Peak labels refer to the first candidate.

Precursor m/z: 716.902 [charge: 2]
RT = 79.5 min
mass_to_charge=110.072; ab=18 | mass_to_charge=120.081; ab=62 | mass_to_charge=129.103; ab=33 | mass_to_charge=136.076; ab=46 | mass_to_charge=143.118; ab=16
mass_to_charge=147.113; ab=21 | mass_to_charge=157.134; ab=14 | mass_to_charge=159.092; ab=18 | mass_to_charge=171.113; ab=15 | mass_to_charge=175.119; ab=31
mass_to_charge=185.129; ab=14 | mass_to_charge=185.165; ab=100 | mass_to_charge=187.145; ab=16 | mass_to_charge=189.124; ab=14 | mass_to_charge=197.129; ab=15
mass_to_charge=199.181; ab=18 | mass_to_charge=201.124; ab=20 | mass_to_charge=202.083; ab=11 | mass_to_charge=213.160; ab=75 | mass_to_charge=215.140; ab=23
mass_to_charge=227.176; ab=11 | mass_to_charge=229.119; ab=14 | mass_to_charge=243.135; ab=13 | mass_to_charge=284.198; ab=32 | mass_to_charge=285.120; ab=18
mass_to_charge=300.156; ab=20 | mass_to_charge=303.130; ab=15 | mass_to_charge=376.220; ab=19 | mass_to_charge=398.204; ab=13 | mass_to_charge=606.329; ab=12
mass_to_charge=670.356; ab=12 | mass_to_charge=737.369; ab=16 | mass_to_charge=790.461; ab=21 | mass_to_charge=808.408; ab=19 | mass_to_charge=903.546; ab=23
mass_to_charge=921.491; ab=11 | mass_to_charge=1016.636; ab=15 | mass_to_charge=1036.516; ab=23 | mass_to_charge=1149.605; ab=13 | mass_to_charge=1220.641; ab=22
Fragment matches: 147.113 [y1], 376.220 [y4], 606.329 [y6], 737.369 [y7], 808.408 [y8], 921.491 [y9], 1036.516 [y10], 1149.605 [y11], 1220.641 [y12], 213.160 [b2], 284.198 [b3], 129.103 [y1-H2O], 185.165 [a2], 300.156 [ALD internal]
Leading candidate: IVALDLAMMVAGTK
Match probability: 99%
Modified residues: none
Intensity explained: 45%
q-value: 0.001
Neutral mass: 1431.789 Da
Order not shown by the fragments: I1-V2, M9-V10, A11-T13

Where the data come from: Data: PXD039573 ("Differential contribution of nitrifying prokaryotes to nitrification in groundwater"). Peptides were produced with trypsin as the protease. Acquisition details: instrument Q Exactive HF, fragmentation HCD.